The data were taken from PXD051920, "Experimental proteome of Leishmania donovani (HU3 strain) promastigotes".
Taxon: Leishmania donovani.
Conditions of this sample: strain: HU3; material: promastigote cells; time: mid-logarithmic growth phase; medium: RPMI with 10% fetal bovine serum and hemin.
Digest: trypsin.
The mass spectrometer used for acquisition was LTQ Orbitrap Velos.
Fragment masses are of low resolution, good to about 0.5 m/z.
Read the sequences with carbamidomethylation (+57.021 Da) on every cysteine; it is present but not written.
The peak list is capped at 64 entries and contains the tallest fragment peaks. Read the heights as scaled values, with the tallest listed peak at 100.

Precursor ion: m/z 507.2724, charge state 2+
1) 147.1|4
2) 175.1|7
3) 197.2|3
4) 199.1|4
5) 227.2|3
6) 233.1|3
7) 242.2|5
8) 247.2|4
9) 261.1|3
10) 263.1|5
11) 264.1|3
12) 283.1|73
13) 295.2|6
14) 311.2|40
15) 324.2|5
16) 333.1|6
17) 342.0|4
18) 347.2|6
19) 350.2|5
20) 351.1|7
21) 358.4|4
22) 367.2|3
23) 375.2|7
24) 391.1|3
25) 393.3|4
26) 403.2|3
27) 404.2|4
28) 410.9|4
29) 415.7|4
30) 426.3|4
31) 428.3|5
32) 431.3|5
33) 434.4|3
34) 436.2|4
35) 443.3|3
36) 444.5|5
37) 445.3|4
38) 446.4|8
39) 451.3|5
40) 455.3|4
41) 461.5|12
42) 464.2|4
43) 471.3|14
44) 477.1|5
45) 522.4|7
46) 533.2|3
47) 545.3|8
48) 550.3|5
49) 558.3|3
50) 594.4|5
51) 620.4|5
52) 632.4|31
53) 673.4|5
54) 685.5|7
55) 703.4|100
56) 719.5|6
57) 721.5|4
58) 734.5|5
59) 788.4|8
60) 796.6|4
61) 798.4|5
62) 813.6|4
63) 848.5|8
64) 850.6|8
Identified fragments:
147.1  y1
283.1  a2
311.2  b2
347.2  y3
428.3  y4-H2O
446.4  y4
451.3  b4-H2O
545.3  y5
550.3  b5-H2O
632.4  y6
685.5  y7-H2O
703.4  y7
850.6  y8
Putative peptide: YFASVVAEK (near certain)
Modified residues: none
Elemental formula: C48H72N10O14
Mass error: +7.2 ppm
Matched intensity: 54%
Cleavages seen: 7 of 8
Order not shown by the fragments: A7-E8